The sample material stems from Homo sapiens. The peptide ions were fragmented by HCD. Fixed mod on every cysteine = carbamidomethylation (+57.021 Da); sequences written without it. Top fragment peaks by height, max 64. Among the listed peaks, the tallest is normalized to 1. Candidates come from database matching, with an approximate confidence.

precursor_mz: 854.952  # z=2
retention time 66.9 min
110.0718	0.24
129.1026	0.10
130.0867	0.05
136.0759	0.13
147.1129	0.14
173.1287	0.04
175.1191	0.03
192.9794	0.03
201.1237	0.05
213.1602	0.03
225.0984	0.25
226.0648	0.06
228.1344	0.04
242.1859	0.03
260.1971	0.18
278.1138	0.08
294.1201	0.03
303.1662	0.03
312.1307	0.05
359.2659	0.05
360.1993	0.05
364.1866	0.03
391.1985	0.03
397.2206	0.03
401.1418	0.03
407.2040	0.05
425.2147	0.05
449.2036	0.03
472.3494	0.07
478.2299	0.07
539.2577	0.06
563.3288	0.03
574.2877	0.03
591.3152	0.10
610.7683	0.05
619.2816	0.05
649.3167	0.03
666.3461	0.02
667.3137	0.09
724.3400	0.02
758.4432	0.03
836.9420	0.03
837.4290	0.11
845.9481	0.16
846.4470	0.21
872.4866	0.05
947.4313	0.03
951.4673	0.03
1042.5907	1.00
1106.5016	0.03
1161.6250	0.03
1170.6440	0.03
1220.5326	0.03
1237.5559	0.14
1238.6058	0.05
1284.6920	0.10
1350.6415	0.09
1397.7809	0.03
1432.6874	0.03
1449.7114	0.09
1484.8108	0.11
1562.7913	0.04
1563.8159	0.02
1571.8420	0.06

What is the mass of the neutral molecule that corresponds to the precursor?
The calculation (m/z − 1.00728) × 2 returns 1707.889 Da.

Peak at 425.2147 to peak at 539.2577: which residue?
Between the peaks lies a gap of 114.0430, matching asparagine (N), for which the residue mass is 114.0429.

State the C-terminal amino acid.
Lysine [K].

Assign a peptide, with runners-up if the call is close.
HSSINQGLNNGDLVLK 99%

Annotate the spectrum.
y10 1042.5907
b2 225.0984
imm. H 110.0718
parent-NH3++ 846.4470
y2 260.1971
parent-H2O++ 845.9481
b12 1237.5559
y1 147.1129
y14 1484.8108
b8 837.4290
y1-H2O 129.1026
y12 1284.6920
b14 1449.7114
b6 667.3137
b13 1350.6415
y4 472.3494
y15 1571.8420
b5 539.2577
b12-NH3++ 610.7683
b4 425.2147
y8 872.4866
y3 359.2659
y1-NH3 130.0867
b12++ 619.2816
internal SI 201.1237
b4-H2O 407.2040
b3 312.1307
b15 1562.7913
internal IN 228.1344
internal SI-CO 173.1287
b9 951.4673
y13 1397.7809
internal LV 213.1602
b12-NH3 1220.5326
a4 397.2206
b14-NH3 1432.6874
y11 1170.6440
b3-H2O 294.1201
y2-H2O 242.1859
internal NNGD 401.1418
y7 758.4432
b7 724.3400

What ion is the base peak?
For m/z 1042.5907, the assignment is y10: the last 10 residues (GLNNGDLVLK), charge 1+.

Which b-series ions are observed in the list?
b2, b3, b4, b5, b6, b7, b8, b9, b12, b13, b14 and b15.

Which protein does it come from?
V-set and immunoglobulin domain-containing protein 8 (VSIG8, P0DPA2), residues 212 to 227.

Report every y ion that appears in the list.
y1, y2, y3, y4, y7, y8, y10, y11, y12, y13, y14 and y15.